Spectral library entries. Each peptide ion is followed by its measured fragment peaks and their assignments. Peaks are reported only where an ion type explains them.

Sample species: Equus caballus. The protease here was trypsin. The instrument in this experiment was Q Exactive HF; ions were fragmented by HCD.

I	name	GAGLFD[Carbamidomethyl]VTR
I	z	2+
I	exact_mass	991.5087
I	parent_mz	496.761
# mass/charge | intensity | label
864.456 | 31 | y7
807.437 | 7 | y6
694.351 | 100 | y5
547.283 | 45 | y4
530.258 | 4 | y4-NH3
375.236 | 12 | y3
347.679 | 8 | y5++
320.124 | 13 | internal FD[Carbamidomethyl]
299.171 | 4 | b4
276.166 | 9 | y2
271.176 | 20 | a4
259.140 | 4 | y2-NH3
186.087 | 22 | b3
175.119 | 27 | y1
171.112 | 5 | internal GL
158.092 | 5 | a3
143.118 | 26 | internal GL-CO
129.066 | 13 | b2
120.081 | 24 | immonium F
101.071 | 22 | a2
$$$$
Confidence: fairly high, 90%